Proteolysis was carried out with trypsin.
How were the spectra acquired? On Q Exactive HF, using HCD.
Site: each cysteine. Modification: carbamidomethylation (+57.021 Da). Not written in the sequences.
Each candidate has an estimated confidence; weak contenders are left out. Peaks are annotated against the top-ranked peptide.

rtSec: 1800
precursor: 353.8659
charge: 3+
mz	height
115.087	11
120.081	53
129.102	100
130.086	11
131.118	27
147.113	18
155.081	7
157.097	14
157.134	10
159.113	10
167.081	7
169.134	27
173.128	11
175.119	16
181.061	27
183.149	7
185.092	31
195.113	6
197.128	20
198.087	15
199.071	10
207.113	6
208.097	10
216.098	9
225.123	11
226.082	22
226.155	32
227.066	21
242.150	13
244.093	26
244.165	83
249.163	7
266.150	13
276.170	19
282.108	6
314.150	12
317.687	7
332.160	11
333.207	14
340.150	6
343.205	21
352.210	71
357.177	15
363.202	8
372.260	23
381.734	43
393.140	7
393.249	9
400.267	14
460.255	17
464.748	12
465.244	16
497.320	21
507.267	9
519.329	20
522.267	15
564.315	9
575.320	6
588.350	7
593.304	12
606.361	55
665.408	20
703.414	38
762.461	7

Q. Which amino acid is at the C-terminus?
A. K, lysine.

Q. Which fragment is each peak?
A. y1 (147.113), y2 (244.165), y3 (372.260), y4 (519.329), y5 (606.361), y6 (703.414), y6²⁺ (352.210), b2 (242.150), b3 (357.177), y1-H2O (129.102), y1-NH3 (130.086), y2-H2O (226.155), y5-H2O (588.350), y6-H2O²⁺ (343.205), y8-H2O²⁺ (464.748), y8-NH3²⁺ (465.244), b2-NH3 (225.123), b3-NH3 (340.150), int(PSF-H2O) (314.150), int(PSF) (332.160), int(SFK) (363.202), int(PSFK) (460.255), immonium F (120.081)

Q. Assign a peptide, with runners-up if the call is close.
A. {"LQDPSFKPK": "99%"}

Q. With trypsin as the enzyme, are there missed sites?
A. No missed cleavages.